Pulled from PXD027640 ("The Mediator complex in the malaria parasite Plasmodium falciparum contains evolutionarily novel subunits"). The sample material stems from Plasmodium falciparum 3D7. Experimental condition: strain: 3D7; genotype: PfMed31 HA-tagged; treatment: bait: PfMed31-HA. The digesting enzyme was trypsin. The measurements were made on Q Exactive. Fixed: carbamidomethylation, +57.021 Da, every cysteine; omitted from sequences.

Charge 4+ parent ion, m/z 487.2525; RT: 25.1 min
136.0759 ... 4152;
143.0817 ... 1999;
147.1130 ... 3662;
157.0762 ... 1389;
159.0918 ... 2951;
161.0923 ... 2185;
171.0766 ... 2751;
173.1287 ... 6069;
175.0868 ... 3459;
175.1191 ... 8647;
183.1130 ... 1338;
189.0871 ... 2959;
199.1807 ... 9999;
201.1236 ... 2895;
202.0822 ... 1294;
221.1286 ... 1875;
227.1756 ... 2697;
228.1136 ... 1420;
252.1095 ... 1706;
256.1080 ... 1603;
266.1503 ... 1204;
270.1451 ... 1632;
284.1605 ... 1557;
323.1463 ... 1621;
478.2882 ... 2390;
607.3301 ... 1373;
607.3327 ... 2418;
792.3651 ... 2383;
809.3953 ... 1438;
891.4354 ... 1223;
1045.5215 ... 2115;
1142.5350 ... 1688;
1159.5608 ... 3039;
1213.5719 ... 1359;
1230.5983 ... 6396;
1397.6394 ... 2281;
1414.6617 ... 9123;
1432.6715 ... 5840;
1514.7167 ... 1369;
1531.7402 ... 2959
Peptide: ILSTVW(ox)ANHVSDEFRR
Reliability: fairly high
Monoisotopic mass: 1944.9806 Da | Precursor error: +0.1 ppm | Explained intensity: 75% | Backbone bonds with an ion: 10 of 15 | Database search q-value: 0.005 | Organism: Plasmodium falciparum | Observed mass: 1944.981 Da | Order not fixed by the main ion series: S3-T4, H9-V10, S11-D12, F14-R15
Fragment matches:
136.0759 ... 4152 = ?;
143.0817 ... 1999 = ?;
147.1130 ... 3662 = ?;
157.0762 ... 1389 = ?;
159.0918 ... 2951 = immonium W;
161.0923 ... 2185 = int. ST-CO;
171.0766 ... 2751 = int. ST-H2O;
173.1287 ... 6069 = int. LS-CO;
175.0868 ... 3459 = ?;
175.1191 ... 8647 = y(1);
183.1130 ... 1338 = int. LS-H2O;
189.0871 ... 2959 = int. ST;
199.1807 ... 9999 = a(2);
201.1236 ... 2895 = int. LS;
202.0822 ... 1294 = ?;
221.1286 ... 1875 = ?;
227.1756 ... 2697 = b(2);
228.1136 ... 1420 = ?;
252.1095 ... 1706 = int. NH;
256.1080 ... 1603 = ?;
266.1503 ... 1204 = ?;
270.1451 ... 1632 = ?;
284.1605 ... 1557 = ?;
323.1463 ... 1621 = int. ANH;
478.2882 ... 2390 = y(3);
607.3301 ... 1373 = y(4);
607.3327 ... 2418 = ?;
792.3651 ... 2383 = y(6)-NH3;
809.3953 ... 1438 = y(6);
891.4354 ... 1223 = y(7)-NH3;
1045.5215 ... 2115 = y(8);
1142.5350 ... 1688 = y(9)-NH3;
1159.5608 ... 3039 = y(9);
1213.5719 ... 1359 = y(10)-NH3;
1230.5983 ... 6396 = y(10);
1397.6394 ... 2281 = ?;
1414.6617 ... 9123 = y(11)-H2O;
1432.6715 ... 5840 = y(11);
1514.7167 ... 1369 = y(12)-NH3;
1531.7402 ... 2959 = y(12)